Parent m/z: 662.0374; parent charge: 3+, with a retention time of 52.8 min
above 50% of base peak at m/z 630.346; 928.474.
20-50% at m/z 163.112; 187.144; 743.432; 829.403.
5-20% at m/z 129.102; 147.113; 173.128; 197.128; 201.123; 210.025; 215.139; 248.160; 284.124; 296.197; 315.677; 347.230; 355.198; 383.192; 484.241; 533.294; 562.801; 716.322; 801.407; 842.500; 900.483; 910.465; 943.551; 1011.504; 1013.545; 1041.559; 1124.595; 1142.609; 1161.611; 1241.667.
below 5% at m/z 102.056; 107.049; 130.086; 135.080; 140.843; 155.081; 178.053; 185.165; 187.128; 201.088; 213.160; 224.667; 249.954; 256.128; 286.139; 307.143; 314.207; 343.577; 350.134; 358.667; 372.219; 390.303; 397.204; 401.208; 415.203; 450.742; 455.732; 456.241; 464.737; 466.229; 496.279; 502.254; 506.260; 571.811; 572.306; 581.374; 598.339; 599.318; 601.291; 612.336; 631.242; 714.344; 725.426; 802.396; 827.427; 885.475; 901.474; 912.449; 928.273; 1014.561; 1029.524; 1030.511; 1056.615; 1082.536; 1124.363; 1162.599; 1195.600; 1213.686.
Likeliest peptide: TLDDRDIVITVLPGEVTK
Confidence in the match: 0.99
PTMs: none; Monoisotopic mass: 1983.0888 Da; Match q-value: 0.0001; Precursor neutral mass: 1983.090 Da; Order taken from the database: T1-L2, D3-R5, G14-E15
What each peak is:
m/z 102.056: imm(E)
m/z 129.102: y1-18
m/z 130.086: y1-17
m/z 147.113: y1
m/z 155.081: int. PG
m/z 173.128: int. TV-28
m/z 185.165: int. IV-28
m/z 187.144: a2
m/z 197.128: b2-18
m/z 201.123: int. TV
m/z 213.160: int. IV
m/z 215.139: b2
m/z 248.160: y2
m/z 284.124: int. PGE
m/z 286.139: int. GEV
m/z 296.197: int. VIT-18
m/z 314.207: int. VIT
m/z 315.677: y6(2+)
m/z 347.230: y3
m/z 358.667: b6(2+)
m/z 372.219: y7(2+)
m/z 383.192: int. PGEV
m/z 415.203: b7(2+)
m/z 455.732: b8-18(2+)
m/z 464.737: b8(2+)
m/z 484.241: int. PGEVT
m/z 533.294: y5
m/z 562.801: b10-18(2+)
m/z 571.811: b10(2+)
m/z 601.291: b5
m/z 612.336: y6-18
m/z 630.346: y6
m/z 716.322: b6
m/z 725.426: y7-18
m/z 743.432: y7
m/z 801.407: a7
m/z 829.403: b7
m/z 842.500: y8
m/z 900.483: a8
m/z 910.465: b8-18
m/z 928.474: b8
m/z 943.551: y9
m/z 1041.559: b9
m/z 1124.595: b10-18
m/z 1142.609: b10
m/z 1213.686: a11
m/z 1241.667: b11

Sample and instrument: The peptides come from proteins digested with trypsin. Recorded with HCD fragmentation (instrument: Q Exactive).